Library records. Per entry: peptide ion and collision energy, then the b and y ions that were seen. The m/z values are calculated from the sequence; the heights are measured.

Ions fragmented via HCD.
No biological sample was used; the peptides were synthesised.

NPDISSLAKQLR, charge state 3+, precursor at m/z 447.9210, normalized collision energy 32
175.12 29 y1
208.63 2 y3++
212.10 6 b2
272.68 12 y4++
288.20 15 y2
308.20 19 y5++
364.74 10 y6++
408.26 33 y7++
416.26 57 y3
440.21 13 b4
451.77 100 y8++
508.32 27 y9++
544.36 44 y4
565.83 41 y10++
615.39 51 y5
728.48 11 y6
815.51 12 y7
902.54 29 y8

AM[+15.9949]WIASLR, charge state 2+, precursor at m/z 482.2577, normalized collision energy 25
175.12 2 y1
219.08 39 b2
288.20 1 y2
373.22 2 y6++
375.24 8 y3
405.16 14 b3
446.27 36 y4
446.74 10 y7++
518.24 3 b4
559.36 30 y5
745.44 100 y6

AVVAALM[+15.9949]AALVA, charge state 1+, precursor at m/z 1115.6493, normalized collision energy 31
171.11 6 b2
270.18 13 b3
341.22 26 b4
412.26 55 b5
525.34 57 b6
672.37 66 b7
743.41 93 b8
814.45 100 b9
927.53 16 b10

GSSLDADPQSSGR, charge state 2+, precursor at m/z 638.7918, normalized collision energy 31
175.12 5 y1
232.09 5 b3
232.14 2 y2
319.17 5 y3
345.18 2 b4
406.20 7 y4
460.20 2 b5
523.25 2 y10++
531.24 4 b6
534.26 2 y5
566.77 2 y11++
631.32 100 y6
646.27 4 b7
746.34 22 y7
817.38 23 y8
932.41 46 y9
1045.49 7 y10
1132.52 2 y11

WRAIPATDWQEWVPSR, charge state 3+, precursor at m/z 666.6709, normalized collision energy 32
175.12 26 y1
180.11 3 y3++
262.15 4 y2
343.19 4 b2
348.20 2 b6++
359.20 100 y3
398.73 2 b7++
414.22 6 b3
458.27 38 y4
527.31 40 b4
544.27 2 y8++
549.28 7 b9++
644.35 63 y5
677.83 9 b11++
695.40 10 b6
770.87 2 b12++
773.39 70 y6
796.45 12 b7
901.45 29 y7
906.46 3 y15++
911.47 89 b8
1087.53 7 y8
1097.55 16 b9
1202.56 3 y9
1225.61 4 b10
1354.65 11 b11

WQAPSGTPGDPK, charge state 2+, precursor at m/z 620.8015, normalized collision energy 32
147.11 9 y1
244.17 100 y2
315.15 99 b2
359.19 2 y3
386.18 42 b3
416.21 1 y4
428.21 11 y9++
463.73 2 y10++
513.27 60 y5
614.31 4 y6
671.34 9 y7
728.34 3 b7
758.37 12 y8
855.42 90 y9
926.46 73 y10
997.44 2 b10
1054.52 5 y11

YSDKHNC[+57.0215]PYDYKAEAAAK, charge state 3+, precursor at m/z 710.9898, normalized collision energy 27
147.11 45 y1
218.15 30 y2
426.23 95 y8++
494.22 30 b4
560.30 40 y6
583.24 45 b9++
613.81 50 y11++
640.75 50 b10++
688.40 30 y7
745.33 30 b6
750.84 35 y13++
819.37 100 y14++
851.46 50 y8
905.36 50 b7
921.89 25 b15++
940.93 20 y16++
957.41 35 b16++
992.93 40 b17++
1280.50 45 b10

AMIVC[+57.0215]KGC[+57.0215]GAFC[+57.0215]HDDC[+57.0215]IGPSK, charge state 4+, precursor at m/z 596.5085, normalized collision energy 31
147.11 15 y1
203.08 54 b2
234.14 5 y2
316.17 11 b3
331.20 22 y3
388.22 34 y4
415.24 1 b4
501.30 5 y5
514.73 13 y9++
594.74 10 y10++
603.59 15 y16+++
656.93 100 y17+++
661.33 14 y6
668.28 11 y11++
678.29 2 b12++
689.95 83 y18+++
703.79 4 y12++
727.65 67 y19+++
732.31 13 y13++
760.38 1 b7
771.33 7 y20+++
776.36 12 y7
812.32 11 y14++
840.83 68 y15++
891.39 20 y8
904.88 41 y16++
984.89 30 y17++
1028.45 15 y9
1034.43 8 y18++
1188.48 6 y10
1335.55 3 y11
1463.60 2 y13

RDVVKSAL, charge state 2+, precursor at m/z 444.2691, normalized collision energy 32
132.10 29 y1
203.14 28 y2
272.14 14 b2
290.17 4 y3
299.69 2 b5++
343.20 50 b6++
371.20 23 b3
378.72 52 b7++
418.27 8 y4
470.27 77 b4
517.33 1 y5
598.37 100 b5
685.40 13 b6
756.44 8 b7

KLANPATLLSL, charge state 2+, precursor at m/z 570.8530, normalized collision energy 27
132.10 18 y1
219.13 100 y2
313.22 2 b3
332.22 9 y3
348.71 6 b7++
405.25 11 b8++
427.27 6 b4
445.30 2 y4
461.79 17 b9++
505.31 25 b10++
595.36 5 b6
696.40 19 b7
714.44 5 y7
809.49 63 b8
922.57 69 b9
1009.60 12 b10

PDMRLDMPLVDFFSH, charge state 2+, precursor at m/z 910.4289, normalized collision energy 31
156.08 100 y1
243.11 74 y2
390.18 19 y3
478.72 4 b8++
535.26 10 b9++
537.25 24 y4
642.31 25 b11++
652.27 17 y5
715.84 5 b12++
728.34 24 b6
751.34 7 y6
804.39 42 y13++
859.38 19 b7
961.48 10 y8
1069.52 9 b9
1092.52 8 y9
1168.59 14 b10
1283.61 35 b11
1430.68 9 b12
1577.75 10 b13
1664.78 7 b14

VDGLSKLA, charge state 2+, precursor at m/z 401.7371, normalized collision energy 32
203.14 13 y2
215.10 100 b2
272.12 44 b3
331.23 51 y3
357.21 10 b7++
385.21 6 b4
418.27 70 y4
531.35 7 y5
588.37 67 y6
703.40 81 y7
713.42 4 b7

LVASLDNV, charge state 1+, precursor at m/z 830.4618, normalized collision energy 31
213.16 100 b2
232.13 29 y2
284.20 57 b3
347.16 15 y3
371.23 47 b4
484.31 15 b5
713.38 15 b7